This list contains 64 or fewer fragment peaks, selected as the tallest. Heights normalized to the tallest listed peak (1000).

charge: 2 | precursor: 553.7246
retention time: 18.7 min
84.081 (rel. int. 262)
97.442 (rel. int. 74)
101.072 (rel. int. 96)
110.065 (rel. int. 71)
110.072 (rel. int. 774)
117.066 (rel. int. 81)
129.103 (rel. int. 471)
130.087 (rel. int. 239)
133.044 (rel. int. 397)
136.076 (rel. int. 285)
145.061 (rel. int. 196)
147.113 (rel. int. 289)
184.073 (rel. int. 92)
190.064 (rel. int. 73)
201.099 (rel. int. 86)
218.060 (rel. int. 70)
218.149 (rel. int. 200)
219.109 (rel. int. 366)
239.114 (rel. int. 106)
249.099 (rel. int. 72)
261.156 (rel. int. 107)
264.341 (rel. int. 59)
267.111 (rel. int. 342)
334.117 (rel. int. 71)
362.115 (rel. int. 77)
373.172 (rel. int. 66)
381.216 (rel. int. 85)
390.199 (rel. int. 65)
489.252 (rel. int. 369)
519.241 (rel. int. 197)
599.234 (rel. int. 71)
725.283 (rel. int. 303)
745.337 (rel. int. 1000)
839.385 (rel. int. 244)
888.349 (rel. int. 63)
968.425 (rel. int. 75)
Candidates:
1. GSGC(cam)PEEENK	99%
Theoretical neutral mass: 1105.4346 Da
Precursor error: +0.0 ppm
Share of listed intensity explained: 50%
Bonds covered: 6 of 9
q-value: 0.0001
Protein's organism: Mus musculus
Measured neutral mass: 1105.435 Da
Interpreted peaks: {"y1": 147.113, "y2": 261.156, "y3": 390.199, "y4": 519.241, "y6": 745.337, "y6(2+)": 373.172, "b2": 145.061, "b4": 362.115, "y1-H2O": 129.103, "y1-NH3": 130.087, "y7-NH3": 888.349, "b3-H2O": 184.073, "a2": 117.066, "a4": 334.117, "int(PEEEN)": 599.234, "K-NH3 immonium": 84.081, "C(cam) immonium": 133.044}

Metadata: Species sampled: Mus musculus. Sample details: material: whole brain lysate immunoprecipitate; treatment: control IgG IP; extract: gel plug in-gel tryptic digest. Protease used: trypsin. Measurements were performed with Q Exactive Plus as the instrument.